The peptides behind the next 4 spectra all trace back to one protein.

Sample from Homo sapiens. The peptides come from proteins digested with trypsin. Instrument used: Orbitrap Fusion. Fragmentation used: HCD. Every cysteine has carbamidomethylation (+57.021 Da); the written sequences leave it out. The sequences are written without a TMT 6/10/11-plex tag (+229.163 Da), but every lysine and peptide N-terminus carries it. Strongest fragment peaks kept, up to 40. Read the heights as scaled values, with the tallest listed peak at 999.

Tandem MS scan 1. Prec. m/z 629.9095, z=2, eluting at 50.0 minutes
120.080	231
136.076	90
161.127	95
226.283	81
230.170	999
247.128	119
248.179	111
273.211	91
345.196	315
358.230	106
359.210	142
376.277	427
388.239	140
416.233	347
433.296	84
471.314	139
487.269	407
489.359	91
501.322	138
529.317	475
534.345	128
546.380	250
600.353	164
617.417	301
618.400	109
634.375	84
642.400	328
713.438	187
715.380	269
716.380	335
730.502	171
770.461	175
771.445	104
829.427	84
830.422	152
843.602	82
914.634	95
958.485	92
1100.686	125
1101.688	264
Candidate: DALLAGLK
Probability correct: 99%
Explained peaks: 230.170 is cleaved tag; 529.317 is b(3); 376.277 is y(1); 416.233 is b(2); 642.400 is b(4); 345.196 is b(1); 617.417 is y(4); 546.380 is y(3); 713.438 is b(5); 770.461 is b(6); 730.502 is y(5); 388.239 is a(2); 501.322 is a(3); 489.359 is y(2)

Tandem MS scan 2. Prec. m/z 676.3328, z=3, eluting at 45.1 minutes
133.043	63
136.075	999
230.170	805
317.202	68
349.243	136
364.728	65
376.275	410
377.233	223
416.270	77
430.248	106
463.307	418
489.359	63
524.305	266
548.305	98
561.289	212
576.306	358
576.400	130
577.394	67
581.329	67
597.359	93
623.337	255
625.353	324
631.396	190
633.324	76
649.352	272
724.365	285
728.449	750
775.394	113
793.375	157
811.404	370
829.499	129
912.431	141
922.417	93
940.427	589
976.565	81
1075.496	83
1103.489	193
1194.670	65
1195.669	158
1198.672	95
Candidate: AEMYSEYLSTCSK
Probability correct: 99%
Explained peaks: 136.075 is imm Y; 230.170 is cleaved tag; 940.427 is b(6); 463.307 is y(2); 376.275 is y(1); 623.337 is y(3); 561.289 is b(3); 1103.489 is b(7); 793.375 is b(5)-H2O; 912.431 is a(6); 430.248 is b(2); 922.417 is b(6)-H2O; 1075.496 is a(7); 133.043 is imm C(cam)

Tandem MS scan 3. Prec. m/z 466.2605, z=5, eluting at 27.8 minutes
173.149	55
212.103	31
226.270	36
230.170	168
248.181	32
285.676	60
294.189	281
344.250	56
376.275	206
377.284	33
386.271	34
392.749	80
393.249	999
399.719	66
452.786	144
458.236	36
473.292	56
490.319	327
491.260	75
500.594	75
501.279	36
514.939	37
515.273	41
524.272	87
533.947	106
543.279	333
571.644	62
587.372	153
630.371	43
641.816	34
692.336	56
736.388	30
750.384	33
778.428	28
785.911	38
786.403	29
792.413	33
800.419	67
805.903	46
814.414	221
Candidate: RPAEDTDRETVAGIPNK
Probability correct: 99%
Explained peaks: 543.279 is b(13)^3+; 490.319 is y(2); 294.189 is y(3)^2+; 814.414 is b(13)^2+; 376.275 is y(1); 230.170 is cleaved tag; 587.372 is y(3); 524.272 is b(12)^3+; 500.594 is b(11)^3+; 399.719 is b(5)^2+; 285.676 is y(3)-NH3^2+; 473.292 is y(2)-NH3; 692.336 is b(10)-NH3^2+; 805.903 is b(13)-NH3^2+; 785.911 is b(12)^2+; 641.816 is b(9)-NH3^2+; 386.271 is b(1); 750.384 is b(11)^2+; 212.103 is internal PN

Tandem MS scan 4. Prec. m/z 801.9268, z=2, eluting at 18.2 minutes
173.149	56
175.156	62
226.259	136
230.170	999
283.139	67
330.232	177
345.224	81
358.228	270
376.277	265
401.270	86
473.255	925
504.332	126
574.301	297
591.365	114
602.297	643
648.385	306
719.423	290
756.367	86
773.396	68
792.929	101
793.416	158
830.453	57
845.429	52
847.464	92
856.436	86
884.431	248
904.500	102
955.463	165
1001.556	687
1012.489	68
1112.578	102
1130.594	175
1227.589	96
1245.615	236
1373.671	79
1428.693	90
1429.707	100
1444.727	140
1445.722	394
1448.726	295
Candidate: QDEPGQAGSQK
Probability correct: 99%
Explained peaks: 230.170 is cleaved tag; 473.255 is b(2); 1001.556 is y(8); 602.297 is b(3); 648.385 is y(4); 574.301 is a(3); 719.423 is y(5); 358.228 is b(1); 376.277 is y(1); 884.431 is b(6); 1245.615 is y(10); 330.232 is a(1); 1130.594 is y(9); 955.463 is b(7); 793.416 is p-NH3^2+; 504.332 is y(2); 591.365 is y(3); 1112.578 is y(9)-H2O; 904.500 is y(7); 792.929 is p-H2O^2+; 1227.589 is b(10); 856.436 is a(6); 756.367 is b(5); 1012.489 is b(8); 283.139 is internal PGQ; 830.453 is y(6)-NH3

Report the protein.
AT-rich interactive domain-containing protein 2 (ARID2, Q68CP9).